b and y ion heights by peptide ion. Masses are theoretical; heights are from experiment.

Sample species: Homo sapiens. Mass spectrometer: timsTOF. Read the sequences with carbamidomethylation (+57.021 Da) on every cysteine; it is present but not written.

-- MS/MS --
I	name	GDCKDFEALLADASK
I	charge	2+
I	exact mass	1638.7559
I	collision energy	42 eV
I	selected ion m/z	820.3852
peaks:
    420.209;75.68 "y4+"
    461.181;90.67 "b4+"
    491.246;37.38 "y5+"
    576.208;83.15 "b5+"
    604.330;50.49 "y6+"
    717.414;20.56 "y7+"
    723.277;10.28 "b6+"
    788.451;100.00 "y8+"
    852.319;81.30 "b7+"
    917.494;67.29 "y9+"
    1036.440;53.27 "b9+"
    1064.562;54.20 "y10+"
    1149.525;43.92 "b10+"
    1467.715;52.34 "y13+"

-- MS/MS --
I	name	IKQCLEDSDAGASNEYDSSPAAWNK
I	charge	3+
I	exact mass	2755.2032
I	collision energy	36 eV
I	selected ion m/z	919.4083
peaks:
    447.235;51.51 "y3+"
    518.272;72.71 "y4+"
    530.276;27.27 "b4+"
    569.762;54.54 "y10++"
    589.309;27.27 "y5+"
    609.277;56.35 "b11++"
    643.360;36.96 "b5+"
    644.796;37.57 "b12++"
    686.362;28.49 "y6+"
    688.312;65.48 "b13++"
    691.305;62.40 "y12++"
    745.333;40.60 "b14++"
    772.402;15.15 "b6+"
    773.394;92.72 "y7+"
    798.850;13.94 "y15++"
    809.854;100.00 "b15++"
    834.368;72.12 "y16++"
    860.426;43.63 "y8+"
    887.429;33.94 "b7+"
    891.386;39.40 "b16++"
    891.882;49.10 "y17++"
    935.398;51.51 "y18++"
    948.899;45.46 "b17++"
    975.453;13.94 "y9+"
    992.911;35.16 "y19++"
    1035.932;30.30 "b19++"
    1089.488;10.91 "b9+"
    1138.516;12.73 "y10+"
    1160.525;29.69 "b10+"
    1248.535;47.27 "b23++"
    1288.584;16.97 "b12+"
    1375.616;40.60 "b13+"
    1381.602;21.81 "y12+"
    1468.634;43.63 "y13+"

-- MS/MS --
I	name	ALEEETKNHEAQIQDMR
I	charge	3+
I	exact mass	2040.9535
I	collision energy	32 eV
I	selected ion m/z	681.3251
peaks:
    185.128;24.24 "b2+"
    306.159;25.98 "y2+"
    314.171;28.56 "b3+"
    421.186;49.34 "y3+"
    443.214;33.76 "b4+"
    495.737;25.10 "y8++"
    526.754;36.35 "b9++"
    549.245;31.18 "y4+"
    564.267;42.85 "y9++"
    572.256;36.35 "b5+"
    591.275;88.72 "b10++"
    621.288;16.88 "y10++"
    662.329;35.50 "y5+"
    673.304;41.99 "b6+"
    690.823;26.42 "b12++"
    735.860;15.59 "y12++"
    790.388;37.67 "y6+"
    800.381;31.18 "y13++"
    801.399;25.98 "b7+"
    811.394;38.53 "b14++"
    861.425;52.39 "y7+"
    864.902;70.12 "y14++"
    868.908;56.30 "b15++"
    915.442;18.18 "b8+"
    929.423;100.00 "y15++"
    990.467;25.10 "y8+"

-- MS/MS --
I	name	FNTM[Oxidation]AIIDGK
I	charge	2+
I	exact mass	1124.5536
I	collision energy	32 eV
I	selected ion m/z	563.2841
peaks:
    204.134;100.00 "y2+"
    319.161;78.22 "y3+"
    432.245;85.16 "y4+"
    694.323;98.00 "b6+"
    807.407;95.07 "b7+"
    922.434;31.69 "b8+"
    979.455;21.78 "b9+"

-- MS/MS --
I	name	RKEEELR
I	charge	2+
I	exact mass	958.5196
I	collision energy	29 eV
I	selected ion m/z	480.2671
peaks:
    288.203;74.37 "y2+"
    414.246;49.58 "b3+"
    417.246;54.54 "y3+"
    543.289;86.77 "b4+"
    546.288;58.69 "y4+"
    672.331;69.43 "b5+"
    675.331;39.67 "y5+"
    785.415;21.48 "b6+"
    803.426;100.00 "y6+"

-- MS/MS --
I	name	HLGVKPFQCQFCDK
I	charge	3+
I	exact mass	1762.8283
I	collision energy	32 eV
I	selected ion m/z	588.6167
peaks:
    262.140;59.08 "y2+"
    422.170;25.46 "y3+"
    569.239;30.91 "y4+"
    615.258;62.74 "y9++"
    671.840;74.56 "b11++"
    679.305;52.73 "y10++"
    697.297;100.00 "y5+"
    757.350;82.71 "y12++"
    779.456;75.44 "b7+"
    857.328;20.00 "y6+"
    985.387;29.10 "y7+"
    1229.508;45.46 "y9+"

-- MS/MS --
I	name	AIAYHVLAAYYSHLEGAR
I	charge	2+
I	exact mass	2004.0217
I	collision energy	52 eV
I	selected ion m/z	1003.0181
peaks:
    256.166;100.00 "b3+"
    556.288;62.74 "b5+"
    655.356;96.83 "b6+"
    768.440;82.96 "b7+"
    839.477;58.50 "b8+"
    910.515;50.00 "b9+"
    932.458;67.04 "y8+"
    1073.578;77.64 "b10+"
    1095.522;51.07 "y9+"
    1166.559;65.97 "y10+"
    1237.596;27.66 "y11+"
    1449.749;27.66 "y13+"
    1586.807;26.59 "y14+"

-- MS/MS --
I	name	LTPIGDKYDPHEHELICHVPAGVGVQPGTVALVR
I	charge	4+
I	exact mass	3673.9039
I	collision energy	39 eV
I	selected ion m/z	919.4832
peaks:
    387.271;48.14 "y3+"
    406.753;60.74 "y8++"
    458.309;19.26 "y4+"
    557.377;17.77 "y5+"
    658.425;51.86 "y6+"
    710.917;46.66 "y15++"
    715.446;71.09 "y7+"
    752.365;60.74 "b13++"
    760.451;100.00 "y16++"
    812.499;76.32 "y8+"
    940.557;46.66 "y9+"
    1003.509;74.80 "b9+"
    1078.515;39.99 "b18++"
    1096.647;48.88 "y11+"
    1128.049;42.97 "b19++"
    1212.094;44.43 "b21++"
    1237.621;31.10 "b11+"
    1252.737;31.86 "y13+"

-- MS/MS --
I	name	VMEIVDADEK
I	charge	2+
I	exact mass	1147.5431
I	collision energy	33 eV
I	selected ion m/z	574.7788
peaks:
    231.116;43.07 "b2+"
    276.155;30.96 "y2+"
    360.159;33.45 "b3+"
    391.182;26.68 "y3+"
    462.219;37.38 "y4+"
    473.243;22.42 "b4+"
    577.246;73.68 "y5+"
    676.315;98.58 "y6+"
    789.399;100.00 "y7+"
    873.402;11.39 "b8+"
    918.441;69.04 "y8+"
    1049.482;32.03 "y9+"

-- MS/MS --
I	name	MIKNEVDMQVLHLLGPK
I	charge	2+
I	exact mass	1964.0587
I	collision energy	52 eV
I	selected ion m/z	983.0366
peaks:
    301.187;100.00 "y3+"
    487.270;35.13 "b4+"
    527.355;60.16 "y5+"
    616.312;27.03 "b5+"
    664.414;53.37 "y6+"
    715.381;33.11 "b6+"
    777.498;26.34 "y7+"
    830.408;64.21 "b7+"
    876.567;35.13 "y8+"
    1004.625;14.18 "y9+"
    1135.666;26.34 "y10+"

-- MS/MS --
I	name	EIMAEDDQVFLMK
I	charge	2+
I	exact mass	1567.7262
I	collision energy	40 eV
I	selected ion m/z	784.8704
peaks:
    243.134;21.17 "b2+"
    278.153;17.52 "y2+"
    374.174;28.10 "b3+"
    391.237;23.35 "y3+"
    445.212;17.52 "b4+"
    538.306;100.00 "y4+"
    574.254;4.38 "b5+"
    637.374;56.20 "y5+"
    689.281;16.06 "b6+"
    765.433;19.70 "y6+"
    880.460;18.98 "y7+"
    932.367;24.82 "b8+"
    995.487;46.70 "y8+"
    1031.435;21.53 "b9+"
    1124.529;60.94 "y9+"
    1178.503;13.87 "b10+"
    1195.566;87.94 "y10+"
    1326.607;13.13 "y11+"

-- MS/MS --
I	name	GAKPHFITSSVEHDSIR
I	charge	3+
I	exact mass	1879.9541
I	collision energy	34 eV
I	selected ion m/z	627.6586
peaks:
    314.164;100.00 "y5++"
    375.235;43.55 "y3+"
    378.685;29.03 "y6++"
    428.220;11.83 "y7++"
    490.262;28.49 "y4+"
    491.272;39.79 "b5+"
    515.252;40.87 "y9++"
    563.306;33.33 "b11++"
    565.775;34.40 "y10++"
    622.318;26.34 "y11++"
    627.321;94.63 "y5+"
    627.828;45.17 "b12++"
    638.341;34.94 "b6+"
    695.852;72.02 "y12++"
    696.357;32.25 "b13++"
    751.425;11.29 "b7+"
    756.363;41.41 "y6+"
    764.381;25.27 "y13++"
    797.386;29.57 "b15++"
    812.908;43.02 "y14++"
    852.473;32.25 "b8+"
    855.432;28.49 "y7+"
    942.464;16.13 "y8+"
    1029.496;13.44 "y9+"
    1125.605;17.74 "b11+"
    1130.544;26.34 "y10+"
    1243.628;12.37 "y11+"
    1390.696;26.34 "y12+"
    1391.707;11.29 "b13+"